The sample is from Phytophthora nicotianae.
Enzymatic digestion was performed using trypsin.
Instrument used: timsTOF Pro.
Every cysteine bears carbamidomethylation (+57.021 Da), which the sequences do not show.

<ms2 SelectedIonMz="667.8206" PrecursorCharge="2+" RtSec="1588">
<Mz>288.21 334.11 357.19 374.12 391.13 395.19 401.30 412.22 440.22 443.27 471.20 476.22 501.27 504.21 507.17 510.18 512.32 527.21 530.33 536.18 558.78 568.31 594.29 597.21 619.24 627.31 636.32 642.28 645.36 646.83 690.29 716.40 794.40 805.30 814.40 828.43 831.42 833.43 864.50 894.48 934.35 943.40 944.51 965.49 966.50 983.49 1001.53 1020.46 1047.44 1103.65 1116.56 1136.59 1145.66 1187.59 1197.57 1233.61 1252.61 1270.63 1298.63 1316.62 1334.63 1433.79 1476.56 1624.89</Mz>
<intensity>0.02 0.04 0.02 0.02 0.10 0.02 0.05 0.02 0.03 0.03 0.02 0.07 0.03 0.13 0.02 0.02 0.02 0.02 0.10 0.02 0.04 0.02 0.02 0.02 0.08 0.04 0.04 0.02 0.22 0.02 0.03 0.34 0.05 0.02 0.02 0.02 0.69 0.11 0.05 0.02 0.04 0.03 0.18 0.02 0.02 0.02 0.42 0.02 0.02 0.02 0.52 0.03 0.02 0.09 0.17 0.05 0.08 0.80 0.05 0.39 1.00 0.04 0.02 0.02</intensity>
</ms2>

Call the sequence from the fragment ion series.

With a charge of 2+, the precursor at m/z 667.8206 amounts to 1333.627 Da as a neutral molecule.

In the y series, reading runs from the C-terminus and begins at water plus a proton (19.018):
y2 288.21: +269.19 = a gap that could be L/I + R
y3 401.30: +113.09 = L/I
y4 530.33: +129.03 = E
y5 645.36: +115.03 = D
y6 716.40: +71.04 = A
y7 831.42: +115.02 = D
y8 944.51: +113.09 = L/I
y9 1001.53: +57.02 = G
y10 1116.56: +115.03 = D
y11 1187.59: +71.03 = A
Intact peptide (MH+) less the final y ion: 147.04 = M(+15.99)

b fragments, read from the N-terminus, starting with one proton (1.007):
b(n) 334.11: +333.10 = a gap that could be M(+15.99) + W
b(n) 391.13: +57.02 = G
b(n) 504.21: +113.08 = L/I
b(n) 619.24: +115.03 = D
b(n) 690.29: +71.05 = A
b(n) 805.30: +115.01 = D
b(n) 934.35: +129.05 = E
b(n) 1047.44: +113.09 = L/I
Final b -> MH+ less water: 269.18 = a gap that could be L/I + R

The steps fix M[Oxidation]ADGLDADEL(269.19 Da), where a mass stands for residues that they leave open. L stands for leucine or isoleucine, which have the same mass.

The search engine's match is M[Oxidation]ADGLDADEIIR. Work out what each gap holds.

- IR: calculated 269.185, observed 269.19
Whole peptide: calculated 1333.618 Da, measured 1333.627.

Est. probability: 99%
Assigned peaks:
y2	288.21
y3	401.30
y4	530.33
y5	645.36
y6	716.40
y7	831.42
y8	944.51
y9	1001.53
y9++	501.27
y10	1116.56
y10++	558.78
y11	1187.59
y11++	594.29
b3	334.11
b4	391.13
b5	504.21
b6	619.24
b7	690.29
b8	805.30
b9	934.35
b10	1047.44
y4-H2O	512.32
y7-NH3	814.40
b5-CH4SO	440.22
a5	476.22
parent	1334.63